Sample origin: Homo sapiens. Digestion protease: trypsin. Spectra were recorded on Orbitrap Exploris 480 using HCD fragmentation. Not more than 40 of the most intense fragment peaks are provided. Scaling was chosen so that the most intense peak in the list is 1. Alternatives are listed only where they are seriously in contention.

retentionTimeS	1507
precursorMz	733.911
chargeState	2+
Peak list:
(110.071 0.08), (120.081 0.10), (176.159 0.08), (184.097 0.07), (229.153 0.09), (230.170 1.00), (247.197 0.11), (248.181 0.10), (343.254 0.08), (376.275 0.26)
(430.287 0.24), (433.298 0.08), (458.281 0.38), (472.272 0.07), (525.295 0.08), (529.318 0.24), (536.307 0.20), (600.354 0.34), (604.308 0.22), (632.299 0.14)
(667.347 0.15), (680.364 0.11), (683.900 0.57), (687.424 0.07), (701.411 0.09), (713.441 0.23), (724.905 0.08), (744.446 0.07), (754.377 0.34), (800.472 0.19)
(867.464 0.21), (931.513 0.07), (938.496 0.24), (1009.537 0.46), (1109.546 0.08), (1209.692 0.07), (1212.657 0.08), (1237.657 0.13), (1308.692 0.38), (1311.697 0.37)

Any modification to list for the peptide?
Affirmative: a TMT 6/10/11-plex tag on the N-terminus, succinylation on K1, carbamidomethylation on C7 and a TMT 6/10/11-plex tag on K8.

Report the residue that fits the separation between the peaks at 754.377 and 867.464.
The gap is 113.087, which matches leucine or isoleucine (L/I), residue mass 113.084.

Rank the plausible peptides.
(+229.16)-K(+100.02)AALSMC(+57.02)K(+229.16)
ID confidence: good, 90%

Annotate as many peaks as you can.
230.17  intact tag
376.28  y1
430.29  a1
458.28  b1
529.32  b2
536.31  y2
600.35  b3
667.35  y3
713.44  b4
724.91  prec-H2O++
754.38  y4
800.47  b5
867.46  y5
931.51  b6
938.50  y6
1009.54  y7

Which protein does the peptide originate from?
Prostaglandin-H2 D-isomerase (PTGDS, P41222), residues 59 to 66.